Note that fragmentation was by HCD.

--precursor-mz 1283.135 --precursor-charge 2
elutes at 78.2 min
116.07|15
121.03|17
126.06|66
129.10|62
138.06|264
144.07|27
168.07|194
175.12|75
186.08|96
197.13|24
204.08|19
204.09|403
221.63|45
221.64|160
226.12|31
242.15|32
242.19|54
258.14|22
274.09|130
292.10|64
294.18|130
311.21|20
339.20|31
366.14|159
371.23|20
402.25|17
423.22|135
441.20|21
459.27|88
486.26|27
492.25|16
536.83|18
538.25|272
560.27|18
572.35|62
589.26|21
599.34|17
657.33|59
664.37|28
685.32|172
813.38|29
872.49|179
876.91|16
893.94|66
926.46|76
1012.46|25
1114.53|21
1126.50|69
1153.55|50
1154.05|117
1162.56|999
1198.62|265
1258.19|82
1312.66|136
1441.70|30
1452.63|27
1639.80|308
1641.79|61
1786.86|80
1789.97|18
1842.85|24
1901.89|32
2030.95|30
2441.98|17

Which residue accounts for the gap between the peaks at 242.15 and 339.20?
Gap of 97.05 observed, consistent with residue mass 97.05 for proline (P).

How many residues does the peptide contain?
24 amino acid residues.

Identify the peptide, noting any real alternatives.
GAIPPVEDFPTENPNDNSVLGNLR
Estimated probability: 99%

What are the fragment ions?
175.12 y(1), 402.25 y(3), 459.27 y(4), 572.35 y(5), 872.49 y(8), 1198.62 y(11), 1312.66 y(12), 1441.70 y(13), 1639.80 y(15), 1786.86 y(16), 893.94 y(16) 2+, 1901.89 y(17), 2030.95 y(18), 1162.56 y(21) 2+, 242.15 b(3), 339.20 b(4), 664.37 b(7), 926.46 b(9), 1153.55 y(21)-H2O 2+, 1154.05 y(21)-NH3 2+, 311.21 a(4), 197.13 int. PV, 294.18 int. PPV, 423.22 int. PPVE, 441.20 int. PVED, 538.25 int. PPVED, 685.32 int. PPVEDF